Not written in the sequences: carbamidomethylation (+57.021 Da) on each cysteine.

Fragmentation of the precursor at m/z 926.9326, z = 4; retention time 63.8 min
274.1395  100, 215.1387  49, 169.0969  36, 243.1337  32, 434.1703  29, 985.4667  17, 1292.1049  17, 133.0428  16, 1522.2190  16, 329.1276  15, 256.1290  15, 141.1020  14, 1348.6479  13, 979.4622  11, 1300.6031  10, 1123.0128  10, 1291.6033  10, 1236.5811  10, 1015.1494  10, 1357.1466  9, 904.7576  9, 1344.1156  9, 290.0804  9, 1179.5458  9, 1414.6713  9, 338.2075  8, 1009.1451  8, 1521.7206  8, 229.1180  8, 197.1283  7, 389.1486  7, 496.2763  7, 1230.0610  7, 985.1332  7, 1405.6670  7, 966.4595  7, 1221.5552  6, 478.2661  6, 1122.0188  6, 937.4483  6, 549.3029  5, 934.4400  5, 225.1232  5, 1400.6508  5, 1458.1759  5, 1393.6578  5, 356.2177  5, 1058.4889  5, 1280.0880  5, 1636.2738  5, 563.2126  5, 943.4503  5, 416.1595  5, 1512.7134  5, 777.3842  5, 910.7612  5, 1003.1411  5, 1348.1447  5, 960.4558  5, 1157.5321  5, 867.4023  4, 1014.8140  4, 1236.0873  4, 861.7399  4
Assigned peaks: C(cam) immonium = 133.0428, int PA-CO = 141.1020, int PA = 169.0969, a2 = 215.1387, b2-H2O = 225.1232, int DI = 229.1180, b2 = 243.1337, y3-H2O = 256.1290, y3 = 274.1395, int EC = 290.0804, int CPA = 329.1276, b3-H2O = 338.2075, b3 = 356.2177, int VEC = 389.1486, y4-H2O = 416.1595, y4 = 434.1703, b5-H2O = 496.2763, y5 = 563.2126, b24+++ = 867.4023, b18-H2O++ = 937.4483, b29+++ = 1014.8140, b29+++ isotope = 1015.1494, y21-NH3++ = 1122.0188, b24-H2O++ = 1291.6033, b24-NH3++ = 1292.1049, b24++ = 1300.6031, b25-H2O++ = 1348.1447, b25-NH3++ = 1348.6479, b25++ = 1357.1466, b26-NH3++ = 1405.6670, b29-H2O++ = 1512.7134, b29++ = 1521.7206, b29++ isotope = 1522.2190
Top candidate: EILGTAQSVGCNVDGRHPHDIIDDINSGAVECPAS with an M+1 precursor
Probability correct: 30%
Lower-ranked matches: EILGTAQSVGCNVDGRHPHDIIDDIN[Deamidated]SGAVECPAS (20%); other (50%)
A deamidated peptide is hard to tell from a heavier isotope of the unmodified one.
Measured neutral mass: 3703.701 Da (M+1 peak)

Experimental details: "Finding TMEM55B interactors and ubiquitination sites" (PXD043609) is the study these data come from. This one is from Homo sapiens. Sample conditions: strain: U2OS; material: cells; genotype: overexpression of TMEM55B-GFP; extract: GFP immunoprecipitation, gel bands. Proteins were subjected to digestion with trypsin. Fragmentation by HCD; spectra measured on Orbitrap Fusion Lumos.